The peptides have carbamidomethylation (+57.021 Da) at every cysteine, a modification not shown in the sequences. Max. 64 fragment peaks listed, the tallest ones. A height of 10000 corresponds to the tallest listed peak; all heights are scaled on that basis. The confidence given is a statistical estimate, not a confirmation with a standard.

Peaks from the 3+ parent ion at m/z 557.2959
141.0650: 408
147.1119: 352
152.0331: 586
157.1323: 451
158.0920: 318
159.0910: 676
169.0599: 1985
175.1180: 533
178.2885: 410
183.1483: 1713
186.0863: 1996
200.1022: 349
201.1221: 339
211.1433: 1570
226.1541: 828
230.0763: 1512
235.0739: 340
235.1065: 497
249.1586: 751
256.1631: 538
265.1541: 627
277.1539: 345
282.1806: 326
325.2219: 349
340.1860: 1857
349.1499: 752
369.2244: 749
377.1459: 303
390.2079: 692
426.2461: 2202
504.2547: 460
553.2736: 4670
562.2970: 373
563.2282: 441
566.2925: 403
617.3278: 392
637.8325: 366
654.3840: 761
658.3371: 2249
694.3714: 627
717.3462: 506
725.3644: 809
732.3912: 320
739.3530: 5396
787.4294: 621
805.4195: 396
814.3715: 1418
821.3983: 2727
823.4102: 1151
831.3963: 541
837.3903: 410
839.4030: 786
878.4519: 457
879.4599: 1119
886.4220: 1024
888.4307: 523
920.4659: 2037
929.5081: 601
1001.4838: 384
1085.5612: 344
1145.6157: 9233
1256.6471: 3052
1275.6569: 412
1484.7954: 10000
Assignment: GQPLEPKVYTMGPPR
ID confidence: very high
Modifications: none | Elemental formula: C75H120N20O21S | Precursor mass error: +0.1 ppm | Intensity explained: 56% | Stretches of unproven order: G1-Q2, P6-K7, T10-M11
Peak identities: y13 at 1484.7954, y10 at 1145.6157, y11-H2O at 1256.6471, y7 at 821.3983, y6 at 658.3371, y4 at 426.2461, y8 at 920.4659, b2 at 186.0863, b2-NH3 at 169.0599, internal PLE at 340.1860, internal PL-CO at 183.1483, internal PL at 211.1433, internal PK at 226.1541, y3 at 369.2244, y12++ at 694.3714, y1 at 175.1180, y11++ at 637.8325, internal PKV at 325.2219, a2 at 158.0920

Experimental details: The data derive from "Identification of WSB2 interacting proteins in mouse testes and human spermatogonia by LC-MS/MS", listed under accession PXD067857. Species listed for the study: Homo sapiens and Mus musculus. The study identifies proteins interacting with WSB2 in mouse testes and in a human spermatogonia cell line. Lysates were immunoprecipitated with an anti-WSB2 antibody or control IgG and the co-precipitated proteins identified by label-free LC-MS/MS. Recorded for this sample: material: spermatogonia cell line lysate; treatment: anti-WSB2 pull-down. Proteins were digested with trypsin. Acquired on Orbitrap Fusion Lumos. These are deconvoluted peaks, so an ion of higher charge, the precursor included, can appear at its 1+ m/z.